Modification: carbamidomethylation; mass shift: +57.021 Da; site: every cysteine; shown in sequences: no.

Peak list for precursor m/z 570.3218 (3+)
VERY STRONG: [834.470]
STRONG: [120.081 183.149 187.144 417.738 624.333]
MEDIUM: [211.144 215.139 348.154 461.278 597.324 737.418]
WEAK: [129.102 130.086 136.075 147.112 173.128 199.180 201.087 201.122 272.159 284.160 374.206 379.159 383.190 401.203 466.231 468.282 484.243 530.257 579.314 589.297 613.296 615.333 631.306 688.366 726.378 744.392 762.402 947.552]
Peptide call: TLSLAEFLPIYSQVK, near certain, 99%
Mods: none | Chemical formula: C81H129N17O23 | Theoretical neutral mass: 1707.9447 Da | Precursor error: -0.7 ppm | Bond coverage: 7 of 14 | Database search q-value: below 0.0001 | Protein match: Myosin light chain alkali (A0A7M7HFB4) | Location: 61-75 | Species: Nasonia vitripennis | Precursor neutral mass: 1707.944 Da
Annotation:
ion	m/z
immonium F	120.08
y1-H2O+	129.10
y1-NH3+	130.09
immonium Y	136.08
y1+	147.11
int LS-CO	173.13
int LP-CO	183.15
a2+	187.14
int AE	201.09
int LS	201.12
int LP	211.14
b2+	215.14
int SLA	272.16
b3-H2O+	284.16
int AEF	348.15
int PIY	374.21
int YSQ	379.16
int SLAE	401.20
y7++	417.74
b5-H2O+	468.28
int PIYSQ	589.30
b6-H2O+	597.32
b6+	615.33
y5+	624.33
int PIYSQV	688.37
y6+	737.42
b7-H2O+	744.39
b7+	762.40
y7+	834.47
y8+	947.55

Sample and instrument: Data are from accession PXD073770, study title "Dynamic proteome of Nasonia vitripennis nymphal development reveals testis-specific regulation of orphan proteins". Source organism: Nasonia vitripennis. The digesting enzyme was trypsin. Source instrument: Q Exactive HF.